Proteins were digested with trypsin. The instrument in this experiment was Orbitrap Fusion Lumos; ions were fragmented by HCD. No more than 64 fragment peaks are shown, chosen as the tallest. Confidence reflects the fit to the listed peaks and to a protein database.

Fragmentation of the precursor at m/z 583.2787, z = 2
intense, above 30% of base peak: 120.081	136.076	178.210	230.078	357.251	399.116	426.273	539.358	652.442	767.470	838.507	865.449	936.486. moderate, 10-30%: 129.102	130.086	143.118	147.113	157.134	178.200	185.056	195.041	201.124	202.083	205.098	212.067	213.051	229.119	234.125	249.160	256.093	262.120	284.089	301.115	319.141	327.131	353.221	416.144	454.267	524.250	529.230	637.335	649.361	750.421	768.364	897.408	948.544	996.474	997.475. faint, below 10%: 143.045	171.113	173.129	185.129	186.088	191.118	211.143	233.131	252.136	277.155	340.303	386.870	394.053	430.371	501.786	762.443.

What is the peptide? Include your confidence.
DNADLLS(ph)PLK
Conf.: 0.99

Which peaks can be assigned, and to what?
129.102 y1-H2O+ | 130.086 y1-NH3+ | 147.113 y1+ | 186.088 int. NA | 201.124 int. DL-CO | 202.083 a2+ | 212.067 b2-H2O+ | 213.051 b2-NH3+ | 229.119 int. DL | 230.078 b2+ | 284.089 b3-NH3+ | 301.115 b3+ | 357.251 y3+ | 399.116 b4-NH3+ | 416.144 b4+ | 426.273 y4-H3PO4+ | 524.250 y4+ | 529.230 b5+ | 539.358 y5-H3PO4+ | 637.335 y5+ | 652.442 y6-H3PO4+ | 750.421 y6+ | 767.470 y7-H3PO4+ | 838.507 y8-H3PO4+ | 865.449 y7+ | 936.486 y8+